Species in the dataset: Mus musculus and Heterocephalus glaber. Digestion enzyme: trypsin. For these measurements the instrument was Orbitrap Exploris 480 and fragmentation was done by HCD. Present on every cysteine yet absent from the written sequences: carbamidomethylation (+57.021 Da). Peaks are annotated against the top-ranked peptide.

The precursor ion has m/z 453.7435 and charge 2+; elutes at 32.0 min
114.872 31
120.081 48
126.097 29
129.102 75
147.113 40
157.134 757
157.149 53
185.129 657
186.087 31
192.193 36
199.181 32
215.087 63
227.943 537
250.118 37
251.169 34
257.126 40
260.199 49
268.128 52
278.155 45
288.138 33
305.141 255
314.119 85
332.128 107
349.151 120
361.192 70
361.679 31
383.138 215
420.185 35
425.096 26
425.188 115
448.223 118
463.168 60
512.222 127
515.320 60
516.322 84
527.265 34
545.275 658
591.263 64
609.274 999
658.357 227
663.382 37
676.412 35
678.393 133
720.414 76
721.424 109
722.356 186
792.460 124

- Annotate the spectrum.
  y1-H2O 129.102, y1 147.113, a2 157.134, b2 185.129, y2 278.155, y5²⁺ 305.141, internal PSM[Oxidation]-H2O 314.119, internal PSM[Oxidation] 332.128, y3-CH4SO 361.192, y6²⁺ 361.679, y3 425.188, y4-CH4SO 448.223, internal PSM[Oxidation]M 463.168, y4 512.222, y5-CH4SO 545.275, y5-H2O 591.263, y5 609.274, y6-CH4SO 658.357, y6 722.356

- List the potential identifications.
    ALLPSM[Oxidation]MK (prob. 0.90)
  ALLPSMM[Oxidation]K (prob. 0.05)